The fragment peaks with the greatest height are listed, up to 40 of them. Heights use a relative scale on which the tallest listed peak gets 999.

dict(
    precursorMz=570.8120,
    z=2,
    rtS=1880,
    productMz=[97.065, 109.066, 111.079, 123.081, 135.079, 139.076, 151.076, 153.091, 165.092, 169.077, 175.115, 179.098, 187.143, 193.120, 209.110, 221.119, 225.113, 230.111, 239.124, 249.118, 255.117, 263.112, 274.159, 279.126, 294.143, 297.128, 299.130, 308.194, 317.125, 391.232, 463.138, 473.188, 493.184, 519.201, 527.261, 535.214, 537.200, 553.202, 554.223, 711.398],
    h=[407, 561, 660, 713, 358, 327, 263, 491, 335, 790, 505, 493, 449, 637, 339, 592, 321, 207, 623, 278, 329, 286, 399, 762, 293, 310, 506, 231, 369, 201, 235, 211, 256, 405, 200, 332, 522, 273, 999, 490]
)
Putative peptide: TQSLPPITLGN [40%]
Annotation: {"711.398": "y7", "230.111": "b2", "299.130": "b3-18"}

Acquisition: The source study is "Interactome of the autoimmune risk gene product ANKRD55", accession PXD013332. The sample was prepared from Homo sapiens. Sample conditions: strain: HEK293; material: cells; genotype: overexpression of FLAG-ANKRD55 isoform 001; extract: total protein extract, FLAG immunoprecipitate; method: nanoLC-MS/MS, LTQ Orbitrap XL, DDA CID. Protein cleavage by trypsin. These are CID spectra.